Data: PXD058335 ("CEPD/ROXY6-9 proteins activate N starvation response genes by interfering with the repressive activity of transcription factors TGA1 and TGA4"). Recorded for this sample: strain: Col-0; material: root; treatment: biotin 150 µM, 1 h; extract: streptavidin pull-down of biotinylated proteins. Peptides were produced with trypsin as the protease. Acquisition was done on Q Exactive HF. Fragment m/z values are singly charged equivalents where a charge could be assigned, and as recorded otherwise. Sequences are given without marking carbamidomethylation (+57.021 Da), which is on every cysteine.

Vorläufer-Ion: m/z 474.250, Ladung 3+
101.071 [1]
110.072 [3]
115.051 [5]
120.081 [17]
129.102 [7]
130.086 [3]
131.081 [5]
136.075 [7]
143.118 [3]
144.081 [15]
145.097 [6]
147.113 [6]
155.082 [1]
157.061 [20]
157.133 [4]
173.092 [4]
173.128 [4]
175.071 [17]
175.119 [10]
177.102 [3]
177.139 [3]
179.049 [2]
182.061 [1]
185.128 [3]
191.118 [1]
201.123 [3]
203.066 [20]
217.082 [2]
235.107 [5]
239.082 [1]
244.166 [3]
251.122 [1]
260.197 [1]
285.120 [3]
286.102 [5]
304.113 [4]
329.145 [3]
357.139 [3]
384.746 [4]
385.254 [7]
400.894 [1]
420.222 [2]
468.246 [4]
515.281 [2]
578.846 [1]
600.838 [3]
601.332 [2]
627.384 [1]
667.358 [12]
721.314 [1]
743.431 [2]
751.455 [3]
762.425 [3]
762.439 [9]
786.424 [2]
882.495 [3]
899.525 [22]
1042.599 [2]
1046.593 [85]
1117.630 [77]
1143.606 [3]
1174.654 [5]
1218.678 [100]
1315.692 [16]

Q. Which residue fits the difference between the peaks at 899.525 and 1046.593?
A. A difference of 147.068 is observed; it matches phenylalanine (F), residue mass 147.068.

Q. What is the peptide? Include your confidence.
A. SDTAFMNIRPLR
How sure: 99%

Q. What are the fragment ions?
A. 120.081 [F immonium], 145.097 [int(TA-CO)], 155.082 [int(TA-H2O)], 173.092 [int(TA)], 175.071 [a2], 175.119 [y1], 203.066 [b2], 217.082 [int(DT)], 286.102 [b3-H2O], 304.113 [b3], 357.139 [b4-H2O], 384.746 [y6++], 385.254 [y3], 468.246 [parent-H2O+++], 515.281 [y8-NH3++], 600.838 [y10-H2O++], 601.332 [y10-NH3++], 667.358 [y11++], 751.455 [y6-NH3], 882.495 [y7-NH3], 899.525 [y7], 1046.593 [y8], 1117.630 [y9], 1218.678 [y10], 1315.692 [y11-H2O]

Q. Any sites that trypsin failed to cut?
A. Zero.

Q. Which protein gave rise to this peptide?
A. Signal transducer, putative (DUF3550/UPF0682) (At3g03570, F4J153), residues 190 to 201 (not unique: other genes encoding it, 2).

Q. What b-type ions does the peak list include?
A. b2 and b3.